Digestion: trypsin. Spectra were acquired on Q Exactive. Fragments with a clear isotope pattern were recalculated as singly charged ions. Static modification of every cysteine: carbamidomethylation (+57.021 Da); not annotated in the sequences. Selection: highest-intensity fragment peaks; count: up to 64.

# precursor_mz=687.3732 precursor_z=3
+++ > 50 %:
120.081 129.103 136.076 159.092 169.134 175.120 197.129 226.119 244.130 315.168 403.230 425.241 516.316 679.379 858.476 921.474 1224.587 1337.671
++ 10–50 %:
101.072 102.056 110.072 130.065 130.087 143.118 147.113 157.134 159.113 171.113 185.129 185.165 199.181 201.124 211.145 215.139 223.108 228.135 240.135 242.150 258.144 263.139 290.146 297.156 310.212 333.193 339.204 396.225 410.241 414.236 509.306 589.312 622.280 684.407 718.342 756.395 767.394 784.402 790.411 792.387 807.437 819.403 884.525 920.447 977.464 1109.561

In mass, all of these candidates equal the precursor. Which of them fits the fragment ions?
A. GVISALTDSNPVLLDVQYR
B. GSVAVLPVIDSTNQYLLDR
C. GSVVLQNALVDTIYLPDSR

The peptide is GSVAVLPVIDSTNQYLLDR (B).

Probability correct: 0.99
Peak annotations:
1224.587 y10
169.134 int(PV-CO)
197.129 int(PV)
175.120 y1
226.119 b3-H2O
679.379 y5
136.076 Y immonium
1337.671 y11
315.168 b4
921.474 y7
516.316 y4
403.230 y3
244.130 b3
425.241 int(PVID)
1109.561 y9
310.212 int(VLP)
171.113 int(VA)
101.072 Q immonium
807.437 y6
414.236 b5
767.394 y13^2
258.144 int(SVA)
143.118 int(VA-CO)
290.146 y2
297.156 b4-H2O
396.225 b5-H2O
211.145 int(LP)
240.135 int(SVA-H2O)
509.306 b6-H2O
790.411 y6-NH3